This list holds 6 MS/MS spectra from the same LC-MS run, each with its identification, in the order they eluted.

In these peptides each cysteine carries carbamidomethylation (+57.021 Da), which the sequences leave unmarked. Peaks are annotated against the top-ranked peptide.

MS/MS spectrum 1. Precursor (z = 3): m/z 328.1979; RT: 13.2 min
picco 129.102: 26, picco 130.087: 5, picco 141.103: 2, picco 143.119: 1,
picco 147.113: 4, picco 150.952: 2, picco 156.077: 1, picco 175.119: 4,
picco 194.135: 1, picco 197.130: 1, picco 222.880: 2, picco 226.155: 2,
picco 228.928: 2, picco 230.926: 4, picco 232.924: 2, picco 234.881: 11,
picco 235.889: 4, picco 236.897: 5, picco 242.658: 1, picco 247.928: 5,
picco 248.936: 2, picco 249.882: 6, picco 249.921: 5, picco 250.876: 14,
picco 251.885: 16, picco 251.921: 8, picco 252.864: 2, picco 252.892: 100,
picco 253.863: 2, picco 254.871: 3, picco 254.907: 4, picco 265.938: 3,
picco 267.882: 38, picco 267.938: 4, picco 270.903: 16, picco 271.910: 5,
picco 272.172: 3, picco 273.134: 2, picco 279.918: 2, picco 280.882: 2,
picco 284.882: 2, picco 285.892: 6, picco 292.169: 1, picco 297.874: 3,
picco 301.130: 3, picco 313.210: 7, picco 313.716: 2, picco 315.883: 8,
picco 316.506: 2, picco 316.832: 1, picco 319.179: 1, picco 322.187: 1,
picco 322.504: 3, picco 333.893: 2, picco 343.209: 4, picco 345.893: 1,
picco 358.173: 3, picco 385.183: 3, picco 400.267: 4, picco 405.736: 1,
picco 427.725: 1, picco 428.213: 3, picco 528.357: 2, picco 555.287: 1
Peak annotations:
175.119: y1+
272.172: y2+
400.267: y3+
528.357: y4+
313.210: y5++
358.173: b4+
Proposed peptide: GKGDPKKPR
Confidence in the match: 90%
Close rivals: none in contention
Explained intensity: 6%
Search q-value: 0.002
Measured neutral mass: 981.572 Da
Residues the ladder does not order: G1-D4

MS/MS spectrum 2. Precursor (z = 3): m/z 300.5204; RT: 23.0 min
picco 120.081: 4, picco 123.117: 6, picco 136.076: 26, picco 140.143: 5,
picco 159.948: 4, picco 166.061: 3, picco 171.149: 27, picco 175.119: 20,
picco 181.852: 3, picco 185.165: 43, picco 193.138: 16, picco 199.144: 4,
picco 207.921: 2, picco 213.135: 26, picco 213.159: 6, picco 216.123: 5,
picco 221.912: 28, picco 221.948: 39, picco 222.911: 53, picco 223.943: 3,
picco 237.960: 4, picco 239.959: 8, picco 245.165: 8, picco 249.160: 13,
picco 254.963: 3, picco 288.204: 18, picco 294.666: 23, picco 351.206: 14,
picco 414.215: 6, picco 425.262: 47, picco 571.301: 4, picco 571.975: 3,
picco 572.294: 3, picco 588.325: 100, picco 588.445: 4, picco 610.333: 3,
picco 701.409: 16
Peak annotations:
175.119: y1+
288.204: y2+
425.262: y3+
213.135: y3++
588.325: y4+
294.666: y4++
701.409: y5+
351.206: y5++
199.144: b2+
571.301: y4-NH3+
171.149: a2+
185.165: int. VI-CO
213.159: int. VI
414.215: int. IYH
136.076: immonium Y
Proposed peptide: VVIYHLR
Confidence in the match: 99%
Close rivals: none in contention
Explained intensity: 63%
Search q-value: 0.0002
Measured neutral mass: 898.539 Da
Residues the ladder does not order: none

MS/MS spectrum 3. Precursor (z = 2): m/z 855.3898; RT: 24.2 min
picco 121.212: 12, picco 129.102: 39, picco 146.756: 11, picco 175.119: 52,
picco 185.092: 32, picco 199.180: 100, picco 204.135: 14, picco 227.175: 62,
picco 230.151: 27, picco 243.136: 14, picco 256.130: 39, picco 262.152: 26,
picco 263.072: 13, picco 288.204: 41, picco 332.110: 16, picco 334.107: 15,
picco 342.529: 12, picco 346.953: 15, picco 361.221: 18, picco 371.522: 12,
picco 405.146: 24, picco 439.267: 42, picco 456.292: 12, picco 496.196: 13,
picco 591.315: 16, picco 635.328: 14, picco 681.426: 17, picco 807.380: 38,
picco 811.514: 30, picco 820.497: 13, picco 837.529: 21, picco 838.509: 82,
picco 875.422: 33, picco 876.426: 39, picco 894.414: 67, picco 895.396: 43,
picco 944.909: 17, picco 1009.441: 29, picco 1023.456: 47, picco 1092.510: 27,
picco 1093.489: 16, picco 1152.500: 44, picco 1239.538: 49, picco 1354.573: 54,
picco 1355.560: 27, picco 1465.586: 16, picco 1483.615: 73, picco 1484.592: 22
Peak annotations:
175.119: y1+
262.152: y2+
361.221: y3+
591.315: y5+
807.380: y7+
894.414: y8+
1023.456: y9+
1152.500: y10+
1239.538: y11+
1354.573: y12+
1483.615: y13+
227.175: b2+
1465.586: y13-H2O+
199.180: a2+
243.136: int. LE
332.110: int. EDS
Proposed peptide: LLEDSEESSEETVSR
Confidence in the match: 99%
Close rivals: none in contention
Explained intensity: 46%
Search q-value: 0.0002
Measured neutral mass: 1708.765 Da
Residues the ladder does not order: S9-E10, E11-T12

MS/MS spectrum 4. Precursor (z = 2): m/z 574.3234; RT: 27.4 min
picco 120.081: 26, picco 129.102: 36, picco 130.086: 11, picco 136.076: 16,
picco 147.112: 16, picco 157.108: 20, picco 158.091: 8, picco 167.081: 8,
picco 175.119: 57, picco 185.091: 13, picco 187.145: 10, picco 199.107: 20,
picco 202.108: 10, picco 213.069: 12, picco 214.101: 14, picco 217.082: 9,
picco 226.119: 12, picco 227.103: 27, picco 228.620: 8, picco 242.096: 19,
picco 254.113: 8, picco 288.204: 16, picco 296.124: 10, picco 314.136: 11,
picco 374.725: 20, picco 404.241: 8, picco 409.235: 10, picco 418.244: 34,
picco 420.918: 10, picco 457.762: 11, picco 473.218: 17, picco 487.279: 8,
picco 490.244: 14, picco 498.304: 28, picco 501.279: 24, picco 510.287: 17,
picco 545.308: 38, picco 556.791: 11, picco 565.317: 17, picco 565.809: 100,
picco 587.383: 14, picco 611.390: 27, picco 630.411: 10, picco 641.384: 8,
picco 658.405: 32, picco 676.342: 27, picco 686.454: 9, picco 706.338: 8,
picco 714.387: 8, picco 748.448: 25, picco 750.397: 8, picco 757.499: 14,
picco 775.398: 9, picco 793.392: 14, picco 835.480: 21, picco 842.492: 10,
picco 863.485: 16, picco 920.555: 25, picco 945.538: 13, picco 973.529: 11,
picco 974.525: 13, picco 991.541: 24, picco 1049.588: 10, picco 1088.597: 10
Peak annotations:
175.119: y1+
490.244: y4+
750.397: y6+
863.485: y7+
991.541: y8+
658.405: b5+
842.492: b7+
973.529: b8+
157.108: y1-H2O+
158.091: y1-NH3+
473.218: y4-NH3+
641.384: b5-NH3+
630.411: a5+
945.538: a8+
565.317: parent-H2O++
565.809: parent-NH3++
120.081: immonium F
974.525: b8+ isotope
Proposed peptide: RQLFLPSMR
Confidence in the match: 99%
Close rivals: none in contention
Explained intensity: 36%
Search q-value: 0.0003
Measured neutral mass: 1146.632 Da
Residues the ladder does not order: F4-L5, P6-S7

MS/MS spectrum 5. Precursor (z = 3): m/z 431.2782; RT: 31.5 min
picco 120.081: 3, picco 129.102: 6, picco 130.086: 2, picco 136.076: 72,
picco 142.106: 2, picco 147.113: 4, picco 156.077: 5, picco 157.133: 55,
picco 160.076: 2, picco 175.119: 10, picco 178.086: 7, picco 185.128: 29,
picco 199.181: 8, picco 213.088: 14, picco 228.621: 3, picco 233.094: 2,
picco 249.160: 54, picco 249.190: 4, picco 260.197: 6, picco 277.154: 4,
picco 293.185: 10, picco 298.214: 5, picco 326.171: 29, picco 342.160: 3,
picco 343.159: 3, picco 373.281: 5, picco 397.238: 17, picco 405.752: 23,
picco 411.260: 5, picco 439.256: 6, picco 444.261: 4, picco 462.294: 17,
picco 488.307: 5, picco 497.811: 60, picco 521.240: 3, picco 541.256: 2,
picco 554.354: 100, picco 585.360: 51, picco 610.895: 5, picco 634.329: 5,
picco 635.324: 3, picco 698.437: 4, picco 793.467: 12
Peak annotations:
175.119: y1+
444.261: y4+
405.752: y7++
462.294: y8++
497.811: y9++
554.354: y10++
610.895: y11++
185.128: b2+
298.214: b3+
793.467: y7-NH3+
397.238: y7-NH3++
157.133: a2+
Proposed peptide: ALLALPIRPATR
Confidence in the match: 99%
Close rivals: none in contention
Explained intensity: 50%
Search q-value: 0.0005
Measured neutral mass: 1290.813 Da
Residues the ladder does not order: P6-R8, P9-T11

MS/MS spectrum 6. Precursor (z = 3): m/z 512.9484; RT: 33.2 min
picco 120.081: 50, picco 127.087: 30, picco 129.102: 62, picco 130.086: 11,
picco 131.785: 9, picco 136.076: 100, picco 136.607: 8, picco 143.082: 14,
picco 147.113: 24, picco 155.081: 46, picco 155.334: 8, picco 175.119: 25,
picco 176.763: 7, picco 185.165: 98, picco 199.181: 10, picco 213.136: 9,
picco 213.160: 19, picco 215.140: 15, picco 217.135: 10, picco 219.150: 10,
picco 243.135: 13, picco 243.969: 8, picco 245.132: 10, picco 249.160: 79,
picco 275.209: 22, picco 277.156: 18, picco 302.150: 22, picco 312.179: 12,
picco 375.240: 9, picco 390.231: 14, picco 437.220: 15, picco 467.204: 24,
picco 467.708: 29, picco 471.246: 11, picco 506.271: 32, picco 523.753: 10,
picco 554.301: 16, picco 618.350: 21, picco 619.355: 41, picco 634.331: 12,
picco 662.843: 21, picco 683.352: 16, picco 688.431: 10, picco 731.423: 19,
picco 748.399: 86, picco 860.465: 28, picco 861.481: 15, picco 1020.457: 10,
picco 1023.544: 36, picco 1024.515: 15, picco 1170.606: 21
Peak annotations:
147.113: y1+
275.209: y2+
390.231: y3+
618.350: y5+
731.423: y6+
860.465: y7+
1023.544: y8+
1170.606: y9+
634.331: y10++
662.843: y11++
213.160: b2+
129.102: y1-H2O+
130.086: y1-NH3+
185.165: a2+
302.150: int. GPF
471.246: int. EIVE
120.081: immonium F
136.076: immonium Y
Proposed peptide: VIGPFYEIVEDKK
Confidence in the match: 99%
Close rivals: none in contention
Explained intensity: 47%
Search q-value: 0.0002
Measured neutral mass: 1535.823 Da
Residues the ladder does not order: V1-I2, V9-E10

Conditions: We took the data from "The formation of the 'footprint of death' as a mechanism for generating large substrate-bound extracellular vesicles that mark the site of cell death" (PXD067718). Species sampled: Homo sapiens. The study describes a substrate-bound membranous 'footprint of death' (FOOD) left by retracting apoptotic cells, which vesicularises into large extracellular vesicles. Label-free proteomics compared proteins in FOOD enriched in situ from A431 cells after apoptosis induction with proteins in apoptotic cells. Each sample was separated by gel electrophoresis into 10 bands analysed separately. Enzymatic digestion was performed using trypsin. How were the spectra acquired? On Orbitrap Eclipse, using HCD.